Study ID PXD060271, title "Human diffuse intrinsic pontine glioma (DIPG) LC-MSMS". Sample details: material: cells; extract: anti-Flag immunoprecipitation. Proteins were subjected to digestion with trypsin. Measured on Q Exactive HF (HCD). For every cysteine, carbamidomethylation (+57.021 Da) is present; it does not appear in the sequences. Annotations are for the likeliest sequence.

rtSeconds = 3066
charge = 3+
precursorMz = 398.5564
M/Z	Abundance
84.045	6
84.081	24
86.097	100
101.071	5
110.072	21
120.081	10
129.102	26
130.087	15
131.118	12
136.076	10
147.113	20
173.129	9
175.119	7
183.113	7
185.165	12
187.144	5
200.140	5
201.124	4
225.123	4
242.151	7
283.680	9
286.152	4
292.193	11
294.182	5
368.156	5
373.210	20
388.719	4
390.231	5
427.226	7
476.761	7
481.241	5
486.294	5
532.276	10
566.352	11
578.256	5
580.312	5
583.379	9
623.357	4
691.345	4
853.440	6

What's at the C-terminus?
Lysine (K)

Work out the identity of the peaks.
y1 = 147.113, y3 = 373.210, y4 = 486.294, y5 = 623.357, y7 = 853.440, y7^2 = 427.226, y8^2 = 476.761, b2 = 242.151, y1-H2O = 129.102, y1-NH3 = 130.087, y9-NH3^2 = 532.276, b2-NH3 = 225.123, b6-NH3 = 691.345, internal-VT-CO = 173.129, internal-VT-H2O = 183.113, internal-VT = 201.124, internal-TEH = 368.156, internal-TEHL = 481.241, imm(E-H2O) = 84.045, imm(K-NH3) = 84.081, imm(L/I) = 86.097, imm(Q) = 101.071, imm(H) = 110.072

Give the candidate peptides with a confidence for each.
LQVTEHLPEK (prob. 0.99)